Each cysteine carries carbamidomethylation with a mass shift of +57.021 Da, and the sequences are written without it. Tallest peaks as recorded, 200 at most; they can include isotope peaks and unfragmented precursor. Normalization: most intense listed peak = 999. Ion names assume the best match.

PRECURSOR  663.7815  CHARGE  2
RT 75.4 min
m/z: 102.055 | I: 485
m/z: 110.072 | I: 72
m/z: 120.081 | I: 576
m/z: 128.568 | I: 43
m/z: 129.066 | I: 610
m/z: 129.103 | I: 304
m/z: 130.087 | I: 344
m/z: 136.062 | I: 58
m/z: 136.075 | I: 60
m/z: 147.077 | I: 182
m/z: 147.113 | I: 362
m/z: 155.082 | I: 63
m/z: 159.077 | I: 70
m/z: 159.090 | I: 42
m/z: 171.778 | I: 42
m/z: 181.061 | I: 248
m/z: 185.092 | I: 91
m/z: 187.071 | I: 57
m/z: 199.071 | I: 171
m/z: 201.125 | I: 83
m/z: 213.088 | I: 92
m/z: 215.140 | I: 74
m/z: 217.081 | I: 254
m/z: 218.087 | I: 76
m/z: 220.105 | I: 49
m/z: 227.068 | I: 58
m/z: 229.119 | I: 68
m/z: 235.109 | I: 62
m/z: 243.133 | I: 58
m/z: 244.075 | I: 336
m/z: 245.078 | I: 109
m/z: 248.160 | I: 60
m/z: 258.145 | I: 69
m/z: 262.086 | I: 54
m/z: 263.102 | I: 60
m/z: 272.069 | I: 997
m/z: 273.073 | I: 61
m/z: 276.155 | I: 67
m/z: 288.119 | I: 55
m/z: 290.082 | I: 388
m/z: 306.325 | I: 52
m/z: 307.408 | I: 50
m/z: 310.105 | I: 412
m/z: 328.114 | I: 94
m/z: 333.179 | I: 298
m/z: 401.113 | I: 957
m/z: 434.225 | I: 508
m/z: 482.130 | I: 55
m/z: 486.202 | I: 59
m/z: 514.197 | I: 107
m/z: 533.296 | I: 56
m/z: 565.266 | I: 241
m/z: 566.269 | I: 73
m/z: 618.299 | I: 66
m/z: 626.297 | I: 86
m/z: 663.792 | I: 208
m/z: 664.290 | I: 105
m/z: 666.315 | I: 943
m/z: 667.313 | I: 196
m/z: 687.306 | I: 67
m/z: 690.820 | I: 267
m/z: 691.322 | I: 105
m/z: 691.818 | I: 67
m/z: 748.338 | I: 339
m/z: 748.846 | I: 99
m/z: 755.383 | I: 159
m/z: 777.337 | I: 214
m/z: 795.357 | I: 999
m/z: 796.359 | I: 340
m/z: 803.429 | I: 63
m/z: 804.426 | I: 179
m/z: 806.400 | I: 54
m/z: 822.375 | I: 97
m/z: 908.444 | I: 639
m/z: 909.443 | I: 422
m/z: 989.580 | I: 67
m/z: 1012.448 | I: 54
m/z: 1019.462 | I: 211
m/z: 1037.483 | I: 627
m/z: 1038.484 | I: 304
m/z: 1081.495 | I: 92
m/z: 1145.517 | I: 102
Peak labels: 147.113 y(1), 276.155 y(2), 333.179 y(3), 434.225 y(4), 565.266 y(5), 666.315 y(6), 795.357 y(7), 908.444 y(8), 1037.483 y(9), 290.082 b(2), 129.103 y(1)-H2O, 130.087 y(1)-NH3, 258.145 y(2)-H2O, 777.337 y(7)-H2O, 1019.462 y(9)-H2O, 272.069 b(2)-H2O, 401.113 b(3)-H2O, 514.197 b(4)-H2O, 102.055 a(1), 262.086 a(2), 159.077 internal TG, 187.071 internal GE, 215.140 internal EL-CO, 243.133 internal EL, 288.119 internal TGE, 273.073 b(2)-H2O isotope, 566.269 y(5) isotope, 667.313 y(6) isotope, 796.359 y(7) isotope, 909.443 y(8) isotope, 1038.484 y(9) isotope
Candidate: ECELETMTGEK - very high
Modified residues: only the fixed ones | From protein: Fatty acid-binding protein, liver (FABP1, P07148) | Species: Homo sapiens | Observed mass: 1325.548 Da | Order not fixed by the main ion series: E1-C2

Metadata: The sample derives from Homo sapiens. Experimental condition: method: Q Exactive, LC-MS/MS. Acquired with HCD fragmentation.